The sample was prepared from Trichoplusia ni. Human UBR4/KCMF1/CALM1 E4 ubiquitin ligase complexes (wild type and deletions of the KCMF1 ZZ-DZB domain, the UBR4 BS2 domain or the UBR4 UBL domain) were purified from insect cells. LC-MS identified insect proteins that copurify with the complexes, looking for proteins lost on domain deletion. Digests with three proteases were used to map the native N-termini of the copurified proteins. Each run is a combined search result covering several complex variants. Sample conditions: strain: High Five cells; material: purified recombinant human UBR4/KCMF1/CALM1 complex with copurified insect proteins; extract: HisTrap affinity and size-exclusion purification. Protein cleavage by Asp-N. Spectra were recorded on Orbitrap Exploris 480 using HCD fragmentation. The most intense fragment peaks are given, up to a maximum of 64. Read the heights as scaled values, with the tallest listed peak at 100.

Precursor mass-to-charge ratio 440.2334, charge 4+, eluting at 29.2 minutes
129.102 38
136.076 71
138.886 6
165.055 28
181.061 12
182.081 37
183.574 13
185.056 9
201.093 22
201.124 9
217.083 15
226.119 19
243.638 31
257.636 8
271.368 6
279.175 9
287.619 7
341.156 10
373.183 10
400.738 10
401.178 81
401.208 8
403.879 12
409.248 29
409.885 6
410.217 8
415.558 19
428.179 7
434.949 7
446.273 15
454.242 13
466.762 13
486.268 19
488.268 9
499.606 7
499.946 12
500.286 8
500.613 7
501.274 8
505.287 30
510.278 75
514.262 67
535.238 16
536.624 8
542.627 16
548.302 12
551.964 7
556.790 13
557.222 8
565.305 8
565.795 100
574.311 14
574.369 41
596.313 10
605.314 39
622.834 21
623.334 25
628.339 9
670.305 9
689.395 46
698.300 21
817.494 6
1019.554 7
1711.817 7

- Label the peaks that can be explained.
  565.795 = y10-NH3++ | 401.178 = b3 | 510.278 = y9++ | 514.262 = b4 | 689.395 = y6 | 574.369 = y5 | 505.287 = y13+++ | 409.248 = y7++ | 623.334 = y11++ isotope | 201.093 = b3++ | 622.834 = y11++ | 415.558 = y11+++ | 486.268 = a4 | 226.119 = internal PQ | 217.083 = a2 | 446.273 = y4 | 574.311 = y10++ | 466.762 = y8++ | 548.302 = y14+++ | 400.738 = y7-NH3++ | 373.183 = a3 | 279.175 = y5-NH3++ | 565.305 = y10-H2O++ | 257.636 = b4++ | 501.274 = y9-H2O++ | 1019.554 = y9 | 428.179 = internal PQSD | 817.494 = y7

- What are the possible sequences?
  1. DERLPQSDKDKRITG	99%

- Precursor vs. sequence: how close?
  The expected m/z is 440.2340, making the error -1.3 ppm.